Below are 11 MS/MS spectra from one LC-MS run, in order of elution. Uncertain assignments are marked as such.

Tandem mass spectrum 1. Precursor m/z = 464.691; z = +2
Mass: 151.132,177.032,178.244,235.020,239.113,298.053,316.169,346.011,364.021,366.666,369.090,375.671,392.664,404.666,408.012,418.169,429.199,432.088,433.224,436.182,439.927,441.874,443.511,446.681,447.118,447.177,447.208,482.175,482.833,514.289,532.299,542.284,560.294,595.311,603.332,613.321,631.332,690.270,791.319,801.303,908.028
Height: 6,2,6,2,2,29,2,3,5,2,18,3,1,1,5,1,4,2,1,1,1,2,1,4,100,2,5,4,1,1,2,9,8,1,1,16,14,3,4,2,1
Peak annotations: -
Putative IDs: unknown
Neutral mass: 927.367 Da

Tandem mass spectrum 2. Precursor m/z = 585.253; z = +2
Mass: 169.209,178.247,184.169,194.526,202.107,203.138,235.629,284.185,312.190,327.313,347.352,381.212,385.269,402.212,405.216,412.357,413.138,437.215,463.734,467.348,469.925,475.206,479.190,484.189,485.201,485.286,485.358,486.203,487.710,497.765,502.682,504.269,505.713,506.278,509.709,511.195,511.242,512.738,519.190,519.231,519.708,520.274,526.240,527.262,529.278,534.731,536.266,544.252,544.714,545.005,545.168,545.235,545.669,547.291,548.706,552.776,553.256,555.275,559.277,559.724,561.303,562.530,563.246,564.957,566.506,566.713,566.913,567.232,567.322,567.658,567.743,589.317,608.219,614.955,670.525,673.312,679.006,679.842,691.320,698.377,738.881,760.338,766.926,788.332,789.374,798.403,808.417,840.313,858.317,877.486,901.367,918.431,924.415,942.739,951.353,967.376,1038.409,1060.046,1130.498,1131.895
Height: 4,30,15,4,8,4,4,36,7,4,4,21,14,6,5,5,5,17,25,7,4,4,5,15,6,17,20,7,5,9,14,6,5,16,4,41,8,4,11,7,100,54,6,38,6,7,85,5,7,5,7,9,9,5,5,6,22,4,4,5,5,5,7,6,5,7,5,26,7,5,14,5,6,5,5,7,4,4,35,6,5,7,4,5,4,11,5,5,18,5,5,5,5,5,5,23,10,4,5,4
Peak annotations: -
Putative IDs: no reliable match
Neutral mass: 1168.491 Da

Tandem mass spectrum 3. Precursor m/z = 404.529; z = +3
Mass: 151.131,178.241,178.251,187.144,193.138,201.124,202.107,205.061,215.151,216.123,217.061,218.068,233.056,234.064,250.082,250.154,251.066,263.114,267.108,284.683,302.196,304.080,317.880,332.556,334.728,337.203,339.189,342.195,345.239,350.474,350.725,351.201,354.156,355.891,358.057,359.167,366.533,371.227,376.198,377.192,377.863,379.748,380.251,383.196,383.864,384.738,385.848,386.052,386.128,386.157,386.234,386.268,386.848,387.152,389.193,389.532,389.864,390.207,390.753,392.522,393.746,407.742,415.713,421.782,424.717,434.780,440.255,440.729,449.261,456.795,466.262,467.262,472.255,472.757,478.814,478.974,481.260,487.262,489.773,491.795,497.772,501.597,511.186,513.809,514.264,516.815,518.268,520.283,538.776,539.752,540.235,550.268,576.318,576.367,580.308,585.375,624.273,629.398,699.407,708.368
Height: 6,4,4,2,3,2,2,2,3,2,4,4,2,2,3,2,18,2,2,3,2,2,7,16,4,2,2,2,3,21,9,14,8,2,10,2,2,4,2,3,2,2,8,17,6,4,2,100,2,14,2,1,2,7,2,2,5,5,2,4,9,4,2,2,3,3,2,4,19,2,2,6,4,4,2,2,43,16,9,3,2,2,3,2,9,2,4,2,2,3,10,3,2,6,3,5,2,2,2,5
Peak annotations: -
Putative IDs: none found
Neutral mass: 1210.565 Da

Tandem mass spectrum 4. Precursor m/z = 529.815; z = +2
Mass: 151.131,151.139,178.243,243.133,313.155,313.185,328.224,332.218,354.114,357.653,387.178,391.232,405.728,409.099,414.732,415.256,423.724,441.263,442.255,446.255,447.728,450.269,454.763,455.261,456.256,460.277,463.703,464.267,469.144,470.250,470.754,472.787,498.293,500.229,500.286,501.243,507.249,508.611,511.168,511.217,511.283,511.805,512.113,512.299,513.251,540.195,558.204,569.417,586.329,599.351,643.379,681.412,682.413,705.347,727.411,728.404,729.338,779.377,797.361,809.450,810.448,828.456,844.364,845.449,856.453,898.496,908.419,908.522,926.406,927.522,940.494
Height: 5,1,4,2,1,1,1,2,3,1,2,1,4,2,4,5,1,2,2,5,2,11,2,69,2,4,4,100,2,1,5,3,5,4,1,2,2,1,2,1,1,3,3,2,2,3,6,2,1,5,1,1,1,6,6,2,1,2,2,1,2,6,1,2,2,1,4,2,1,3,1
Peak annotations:
m/z 332.218: y3
m/z 460.277: y4
m/z 500.286: b4
m/z 599.351: b5
m/z 727.411: b6
m/z 828.456: b7
m/z 414.732: b7(2+)
m/z 927.522: b8
m/z 464.267: b8(2+)
m/z 810.448: b7-18
m/z 405.728: b7-18(2+)
m/z 455.261: b8-18(2+)
m/z 243.133: EL internal
Putative IDs:
* TRELVQTVL (prob. 0.85)
Theoretical neutral mass: 1057.6132 Da
Matched intensity: 59%
Backbone bonds with an ion: 5 of 8
Neutral mass: 1057.615 Da

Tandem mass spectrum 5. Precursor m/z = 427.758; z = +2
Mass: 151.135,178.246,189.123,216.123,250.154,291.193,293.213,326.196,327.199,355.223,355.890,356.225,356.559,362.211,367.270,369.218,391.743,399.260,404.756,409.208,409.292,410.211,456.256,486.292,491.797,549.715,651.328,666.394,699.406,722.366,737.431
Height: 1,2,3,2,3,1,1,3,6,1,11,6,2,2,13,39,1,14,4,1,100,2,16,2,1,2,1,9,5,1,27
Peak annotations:
m/z 189.123: y2
m/z 399.260: y4
m/z 456.256: b4
m/z 666.394: b6
m/z 737.431: b7
m/z 369.218: b7(2+)
Putative IDs:
* ADRIPIAV (prob. 0.25)
* GERLPLAV (prob. 0.15)
* ERAVPLAV (prob. 0.10)
* DRALPLAV (prob. 0.05)
Another sequence also explains some of the peaks.
Neutral mass: 853.501 Da

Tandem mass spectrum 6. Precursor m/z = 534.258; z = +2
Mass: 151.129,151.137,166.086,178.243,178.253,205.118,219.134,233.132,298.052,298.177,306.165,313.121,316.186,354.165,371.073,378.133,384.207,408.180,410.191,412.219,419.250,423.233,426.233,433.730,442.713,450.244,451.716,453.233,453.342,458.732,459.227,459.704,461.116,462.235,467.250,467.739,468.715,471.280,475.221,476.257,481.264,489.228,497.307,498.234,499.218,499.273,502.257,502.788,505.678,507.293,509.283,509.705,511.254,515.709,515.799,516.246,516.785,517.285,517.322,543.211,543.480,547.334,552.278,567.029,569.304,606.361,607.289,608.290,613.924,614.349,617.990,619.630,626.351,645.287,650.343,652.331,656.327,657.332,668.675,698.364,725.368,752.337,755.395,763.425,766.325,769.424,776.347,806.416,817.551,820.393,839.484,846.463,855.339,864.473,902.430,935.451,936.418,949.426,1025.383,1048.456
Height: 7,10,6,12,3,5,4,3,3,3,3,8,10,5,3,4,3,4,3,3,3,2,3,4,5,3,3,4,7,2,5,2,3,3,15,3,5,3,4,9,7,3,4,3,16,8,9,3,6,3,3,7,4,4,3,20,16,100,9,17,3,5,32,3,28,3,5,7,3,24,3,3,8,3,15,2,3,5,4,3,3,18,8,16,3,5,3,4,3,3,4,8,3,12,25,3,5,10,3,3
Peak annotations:
m/z 166.086: y1
m/z 313.121: y2
m/z 543.211: y4
m/z 298.177: b3
m/z 426.233: b4
m/z 626.351: b6
m/z 755.395: b7
m/z 902.430: b8
m/z 752.337: y6-18
m/z 936.418: y8-18
m/z 507.293: b5-18
m/z 502.257: parent-64(2+)
Putative IDs:
* LPSQVTEM[Oxidation]F (prob. 0.80)
* VSQPLTEM[Oxidation]F (prob. 0.10)
Another sequence also explains some of the peaks.
Neutral mass: 1066.501 Da

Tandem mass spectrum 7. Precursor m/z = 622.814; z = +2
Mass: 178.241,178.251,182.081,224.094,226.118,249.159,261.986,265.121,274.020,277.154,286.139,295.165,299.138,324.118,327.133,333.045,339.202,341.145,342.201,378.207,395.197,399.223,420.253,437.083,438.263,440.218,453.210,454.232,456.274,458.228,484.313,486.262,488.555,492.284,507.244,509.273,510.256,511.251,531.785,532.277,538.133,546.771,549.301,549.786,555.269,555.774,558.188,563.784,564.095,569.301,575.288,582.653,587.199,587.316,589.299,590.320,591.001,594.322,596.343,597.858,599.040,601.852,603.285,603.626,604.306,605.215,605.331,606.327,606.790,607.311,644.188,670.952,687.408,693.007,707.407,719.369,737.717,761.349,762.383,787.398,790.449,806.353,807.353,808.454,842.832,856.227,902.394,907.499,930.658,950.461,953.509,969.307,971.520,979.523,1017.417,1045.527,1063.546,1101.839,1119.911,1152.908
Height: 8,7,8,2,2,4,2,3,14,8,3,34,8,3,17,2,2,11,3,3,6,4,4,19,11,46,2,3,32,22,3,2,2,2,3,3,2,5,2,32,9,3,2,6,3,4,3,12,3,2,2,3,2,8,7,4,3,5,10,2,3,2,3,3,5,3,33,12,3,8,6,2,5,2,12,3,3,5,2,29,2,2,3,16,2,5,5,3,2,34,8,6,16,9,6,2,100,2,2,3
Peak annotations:
m/z 182.081: y1
m/z 295.165: y2
m/z 458.228: y3
m/z 339.202: b3
m/z 454.232: b4
m/z 511.251: b5
m/z 787.398: b7
m/z 950.461: b8
m/z 1063.546: b9
m/z 277.154: y2-18
m/z 440.218: y3-18
m/z 603.285: y4-18
m/z 606.327: b6-18
m/z 607.311: b6-17
m/z 1045.527: b9-18
m/z 286.139: DGL internal
m/z 341.145: PQD internal
Putative IDs:
* LPQDGLYYLY (prob. 0.99)
Theoretical neutral mass: 1243.6125 Da
Matched intensity: 40%
Backbone bonds with an ion: 6 of 9
Neutral mass: 1243.613 Da

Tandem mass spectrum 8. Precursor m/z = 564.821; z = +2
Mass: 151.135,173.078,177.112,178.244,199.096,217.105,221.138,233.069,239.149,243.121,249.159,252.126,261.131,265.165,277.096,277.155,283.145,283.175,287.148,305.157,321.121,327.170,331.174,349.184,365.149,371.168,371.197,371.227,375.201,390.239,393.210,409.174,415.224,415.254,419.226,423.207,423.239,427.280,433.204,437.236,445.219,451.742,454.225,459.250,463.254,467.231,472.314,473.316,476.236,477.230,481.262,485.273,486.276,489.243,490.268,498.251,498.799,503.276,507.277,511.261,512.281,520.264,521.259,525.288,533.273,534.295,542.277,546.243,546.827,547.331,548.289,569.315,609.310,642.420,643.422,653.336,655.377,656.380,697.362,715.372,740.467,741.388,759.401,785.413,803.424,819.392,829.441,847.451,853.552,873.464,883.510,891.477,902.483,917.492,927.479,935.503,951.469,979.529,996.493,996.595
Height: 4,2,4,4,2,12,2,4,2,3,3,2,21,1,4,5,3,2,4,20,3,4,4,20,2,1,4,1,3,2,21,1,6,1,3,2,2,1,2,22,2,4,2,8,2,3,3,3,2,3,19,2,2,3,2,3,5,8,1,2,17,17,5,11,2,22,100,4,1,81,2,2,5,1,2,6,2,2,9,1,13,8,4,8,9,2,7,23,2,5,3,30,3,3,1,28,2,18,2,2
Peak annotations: -
Putative IDs: no reliable match
Neutral mass: 1127.627 Da

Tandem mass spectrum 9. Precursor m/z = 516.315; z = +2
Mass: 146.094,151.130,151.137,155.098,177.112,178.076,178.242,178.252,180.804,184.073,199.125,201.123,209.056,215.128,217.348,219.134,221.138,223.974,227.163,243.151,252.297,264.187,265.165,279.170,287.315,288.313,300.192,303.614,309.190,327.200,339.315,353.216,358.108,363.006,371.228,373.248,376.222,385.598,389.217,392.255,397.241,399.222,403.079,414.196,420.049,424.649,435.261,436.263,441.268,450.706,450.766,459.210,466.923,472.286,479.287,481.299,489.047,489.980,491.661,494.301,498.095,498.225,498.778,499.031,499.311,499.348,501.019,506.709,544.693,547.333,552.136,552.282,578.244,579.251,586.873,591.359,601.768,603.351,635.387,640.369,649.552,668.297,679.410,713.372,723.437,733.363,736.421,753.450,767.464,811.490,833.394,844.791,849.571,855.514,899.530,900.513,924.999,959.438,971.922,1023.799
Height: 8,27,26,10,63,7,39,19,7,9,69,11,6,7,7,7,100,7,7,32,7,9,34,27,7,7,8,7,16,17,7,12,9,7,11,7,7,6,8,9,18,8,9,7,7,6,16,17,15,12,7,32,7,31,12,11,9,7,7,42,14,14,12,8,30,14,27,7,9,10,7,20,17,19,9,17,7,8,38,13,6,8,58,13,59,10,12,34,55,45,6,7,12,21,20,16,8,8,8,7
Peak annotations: -
Putative IDs: unidentified
Neutral mass: 1030.615 Da

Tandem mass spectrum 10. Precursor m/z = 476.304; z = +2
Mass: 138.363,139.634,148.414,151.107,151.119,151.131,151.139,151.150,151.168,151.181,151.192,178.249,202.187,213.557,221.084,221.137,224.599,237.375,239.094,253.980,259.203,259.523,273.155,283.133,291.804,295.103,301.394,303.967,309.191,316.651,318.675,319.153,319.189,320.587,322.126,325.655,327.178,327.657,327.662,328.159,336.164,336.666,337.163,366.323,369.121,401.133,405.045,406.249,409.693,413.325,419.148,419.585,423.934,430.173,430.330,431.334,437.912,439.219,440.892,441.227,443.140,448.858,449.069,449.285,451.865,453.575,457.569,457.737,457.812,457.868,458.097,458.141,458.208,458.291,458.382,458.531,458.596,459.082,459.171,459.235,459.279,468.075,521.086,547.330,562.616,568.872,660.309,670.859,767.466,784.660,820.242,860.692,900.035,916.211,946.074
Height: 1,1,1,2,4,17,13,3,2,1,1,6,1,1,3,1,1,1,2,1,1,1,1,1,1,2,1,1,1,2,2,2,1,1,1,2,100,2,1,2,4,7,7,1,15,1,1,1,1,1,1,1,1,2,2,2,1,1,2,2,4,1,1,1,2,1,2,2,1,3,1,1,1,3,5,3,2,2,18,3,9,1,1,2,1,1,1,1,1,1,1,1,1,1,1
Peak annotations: -
Putative IDs: unidentified
Neutral mass: 950.593 Da

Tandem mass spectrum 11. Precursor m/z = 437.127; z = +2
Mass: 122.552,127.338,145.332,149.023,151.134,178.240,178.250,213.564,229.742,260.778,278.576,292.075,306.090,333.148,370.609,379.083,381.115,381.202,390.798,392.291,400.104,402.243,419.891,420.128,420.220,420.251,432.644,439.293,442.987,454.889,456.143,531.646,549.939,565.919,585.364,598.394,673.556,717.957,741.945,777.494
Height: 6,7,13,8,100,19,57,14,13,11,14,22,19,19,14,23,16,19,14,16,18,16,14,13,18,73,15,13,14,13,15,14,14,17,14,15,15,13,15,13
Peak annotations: -
Putative IDs: none found
Neutral mass: 872.239 Da

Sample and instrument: The sample under study is from Homo sapiens. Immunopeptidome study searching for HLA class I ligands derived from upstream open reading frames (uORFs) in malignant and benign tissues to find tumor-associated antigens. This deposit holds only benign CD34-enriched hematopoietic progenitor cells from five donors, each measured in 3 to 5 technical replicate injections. Experimental condition: material: CD34-enriched hematopoietic progenitor cells from mobilized blood; clinical group: benign (no hematological malignancy); extract: HLA class I peptides (W6/32 immunoaffinity); method: nano-LC-MS/MS, Orbitrap Fusion Lumos, CID, positive. No digest: the peptides were measured without adding a protease. Fragmented using CID.